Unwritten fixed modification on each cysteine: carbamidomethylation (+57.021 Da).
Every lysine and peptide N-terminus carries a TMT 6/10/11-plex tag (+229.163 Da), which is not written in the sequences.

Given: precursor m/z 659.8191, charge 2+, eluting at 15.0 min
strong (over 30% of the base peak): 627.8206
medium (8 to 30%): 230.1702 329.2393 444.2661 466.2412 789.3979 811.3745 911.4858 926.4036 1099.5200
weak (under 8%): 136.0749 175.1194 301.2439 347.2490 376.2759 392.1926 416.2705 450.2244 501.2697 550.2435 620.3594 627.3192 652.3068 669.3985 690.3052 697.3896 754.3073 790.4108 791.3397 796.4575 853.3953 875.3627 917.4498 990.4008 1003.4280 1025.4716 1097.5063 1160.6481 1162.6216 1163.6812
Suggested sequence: VN[Deamidated]M[Oxidation]FDQYR
Chance of being right: 98%
Molecular formula: C55[13C]4H88N13[15N]O18S
Bond coverage: 4 of 7
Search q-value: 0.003
Measured neutral mass: 1317.624 Da
Identified fragments: 627.82 (precursor-CH4SO²⁺); 811.37 (y(6)-CH4SO); 444.27 (b(2)); 466.24 (y(3)); 230.17 (cleaved tag); 926.40 (y(7)-CH4SO); 789.40 (b(5)-CH4SO); 329.24 (b(1)); 301.24 (a(1)); 175.12 (y(1)); 416.27 (a(2)); 853.40 (b(5)); 990.40 (y(7)); 136.07 (immonium Y)

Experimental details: Sample from Chlamydomonas reinhardtii. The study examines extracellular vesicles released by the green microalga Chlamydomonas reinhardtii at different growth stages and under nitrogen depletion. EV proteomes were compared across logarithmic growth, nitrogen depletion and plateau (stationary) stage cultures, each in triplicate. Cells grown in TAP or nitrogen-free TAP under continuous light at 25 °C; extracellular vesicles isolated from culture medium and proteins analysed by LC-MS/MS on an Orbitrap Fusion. enzyme=trypsin. Recorded with HCD fragmentation (instrument: Orbitrap Fusion).